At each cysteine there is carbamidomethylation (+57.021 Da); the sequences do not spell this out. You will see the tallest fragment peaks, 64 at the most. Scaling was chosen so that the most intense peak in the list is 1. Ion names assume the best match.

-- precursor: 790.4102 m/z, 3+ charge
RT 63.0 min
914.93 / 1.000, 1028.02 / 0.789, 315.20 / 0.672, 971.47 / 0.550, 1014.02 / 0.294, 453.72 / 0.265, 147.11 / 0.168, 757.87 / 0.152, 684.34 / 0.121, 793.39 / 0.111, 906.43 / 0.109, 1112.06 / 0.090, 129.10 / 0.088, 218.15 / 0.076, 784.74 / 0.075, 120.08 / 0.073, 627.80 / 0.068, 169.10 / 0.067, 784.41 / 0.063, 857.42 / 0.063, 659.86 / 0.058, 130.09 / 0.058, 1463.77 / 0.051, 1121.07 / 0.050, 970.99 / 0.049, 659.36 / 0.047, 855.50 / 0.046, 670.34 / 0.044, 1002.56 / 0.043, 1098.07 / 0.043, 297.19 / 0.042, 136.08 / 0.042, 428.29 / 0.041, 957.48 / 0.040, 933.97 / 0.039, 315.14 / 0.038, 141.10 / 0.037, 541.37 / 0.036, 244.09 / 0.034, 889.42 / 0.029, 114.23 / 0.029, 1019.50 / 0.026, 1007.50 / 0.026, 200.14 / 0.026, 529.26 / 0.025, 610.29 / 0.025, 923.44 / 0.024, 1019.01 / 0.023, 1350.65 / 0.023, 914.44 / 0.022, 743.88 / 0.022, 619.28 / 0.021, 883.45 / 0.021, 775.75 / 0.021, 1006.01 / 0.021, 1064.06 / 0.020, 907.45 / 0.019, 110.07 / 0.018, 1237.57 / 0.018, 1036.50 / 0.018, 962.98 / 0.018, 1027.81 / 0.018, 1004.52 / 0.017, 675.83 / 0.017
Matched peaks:
mz,ion
120.08,imm. F
129.10,y1-H2O
130.09,y1-NH3
141.10,int PA-CO
147.11,y1
169.10,int PA
200.14,y2-H2O
218.15,y2
244.09,int QD
297.19,y3-H2O
315.20,y3
428.29,y4
453.72,b7^2
541.37,y5
619.28,b10-NH3^2
627.80,b10^2
675.83,b11-NH3^2
684.34,b11^2
757.87,b12^2
784.41,precursor-H2O^3
784.74,precursor-NH3^3
793.39,b13^2
855.50,y8
857.42,b14^2
889.42,b7-NH3
914.93,b15^2
971.47,b16^2
1002.56,y9
1019.01,b17-H2O^2
1019.50,b17-NH3^2
1028.02,b17^2
1112.06,b19^2
1350.65,b11-NH3
1463.77,y13
Top candidate: FRRTETDFSNLFAQDLLPAK
Conf.: confident
Modified residues: none; Calculated monoisotopic mass: 2368.2175 Da; Intensity explained: 80%; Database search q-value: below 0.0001; Protein: Glutamate decarboxylase 1 (Gad1, P48318); Neutral mass: 2368.209 Da; Residues the ladder does not order: F1-D7, F8-N10

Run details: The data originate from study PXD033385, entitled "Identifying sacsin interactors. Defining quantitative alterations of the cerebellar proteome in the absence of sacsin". Organisms in this study: Homo sapiens and Mus musculus. Experimental condition: strain: C57BL/6; material: cerebellum; genotype: Sacs knockout; extract: whole tissue lysate (8 M urea); method: Orbitrap Exploris 480. The peptides come from proteins digested with trypsin. Fragment ions were generated by HCD.